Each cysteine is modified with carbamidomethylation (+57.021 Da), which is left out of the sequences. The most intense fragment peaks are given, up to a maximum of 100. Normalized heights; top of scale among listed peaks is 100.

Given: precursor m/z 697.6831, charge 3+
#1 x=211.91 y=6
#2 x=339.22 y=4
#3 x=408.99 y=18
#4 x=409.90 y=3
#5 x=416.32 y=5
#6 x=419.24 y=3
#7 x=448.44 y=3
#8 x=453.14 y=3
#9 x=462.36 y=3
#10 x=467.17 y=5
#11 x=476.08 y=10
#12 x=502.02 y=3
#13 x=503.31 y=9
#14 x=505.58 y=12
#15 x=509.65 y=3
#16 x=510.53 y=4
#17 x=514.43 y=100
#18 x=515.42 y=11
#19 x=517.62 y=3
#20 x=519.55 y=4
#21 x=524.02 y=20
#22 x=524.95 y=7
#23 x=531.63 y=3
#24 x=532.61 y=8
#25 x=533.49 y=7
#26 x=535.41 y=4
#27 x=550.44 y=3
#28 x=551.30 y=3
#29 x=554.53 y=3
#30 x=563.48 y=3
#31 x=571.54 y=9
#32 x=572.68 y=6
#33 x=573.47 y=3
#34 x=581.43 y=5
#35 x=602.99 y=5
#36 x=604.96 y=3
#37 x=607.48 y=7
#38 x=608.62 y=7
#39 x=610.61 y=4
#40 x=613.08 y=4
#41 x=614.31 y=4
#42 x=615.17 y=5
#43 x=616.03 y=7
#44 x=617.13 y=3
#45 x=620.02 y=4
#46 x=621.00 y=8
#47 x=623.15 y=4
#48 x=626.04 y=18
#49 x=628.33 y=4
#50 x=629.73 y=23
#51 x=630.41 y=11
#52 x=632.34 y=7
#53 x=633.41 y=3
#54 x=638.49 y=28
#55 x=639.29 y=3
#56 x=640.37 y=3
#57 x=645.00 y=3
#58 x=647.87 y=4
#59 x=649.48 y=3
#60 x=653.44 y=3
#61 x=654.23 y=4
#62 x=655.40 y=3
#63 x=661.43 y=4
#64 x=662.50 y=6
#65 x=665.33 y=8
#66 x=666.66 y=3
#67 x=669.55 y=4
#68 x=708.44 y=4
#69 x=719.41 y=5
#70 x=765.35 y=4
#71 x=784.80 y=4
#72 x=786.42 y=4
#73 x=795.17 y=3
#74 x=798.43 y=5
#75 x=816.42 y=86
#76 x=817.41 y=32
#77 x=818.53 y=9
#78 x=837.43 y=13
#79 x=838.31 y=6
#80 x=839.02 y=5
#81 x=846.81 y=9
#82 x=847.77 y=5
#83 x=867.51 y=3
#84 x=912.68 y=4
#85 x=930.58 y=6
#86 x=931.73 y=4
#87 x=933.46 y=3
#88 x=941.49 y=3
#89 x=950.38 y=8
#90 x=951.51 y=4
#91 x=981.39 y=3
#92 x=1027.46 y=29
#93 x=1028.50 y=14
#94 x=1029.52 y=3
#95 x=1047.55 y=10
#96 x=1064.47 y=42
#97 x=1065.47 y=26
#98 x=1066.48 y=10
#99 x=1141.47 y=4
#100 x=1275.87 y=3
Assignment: TPHTTAVELNPNPSESPTAK
Estimated probability: 0.99
PTMs: none | Molecular formula: C89H143N25O33 | Source protein: ABC transporter (TCDM_08166, V5D8T8) | Position in protein: 349-368 | Taxon: Trypanosoma cruzi | Residues whose order the peaks leave open: T1-V7, P11-N12, P17-K20
Assigned peaks:
y4	416.32
y5	503.31
y6	632.34
y7	719.41
y8	816.42
y8(2+)	408.99
y10	1027.46
y10(2+)	514.43
y11	1141.47
y11(2+)	571.54
b7	708.44
b8	837.43
b9(2+)	476.08
b10	1064.47
b10(2+)	532.61
b12(2+)	638.49
y8-18	798.43
b10-17	1047.55
b10-18(2+)	524.02
b12-18(2+) or b12-17(2+)	629.73
y6+i	633.41
y8+i	817.41
b8+i	838.31
y10+i	1028.50
b10+i	1065.47

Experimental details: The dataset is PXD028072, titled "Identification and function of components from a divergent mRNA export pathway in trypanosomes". Organism(s): Trypanosoma cruzi Dm28c. The sample: strain: Dm28c; genotype: wild type. Cleavage enzyme: trypsin. The experiment used LTQ Orbitrap XL ETD as its mass spectrometer. The fragment scans are low resolution (about ±0.5 m/z).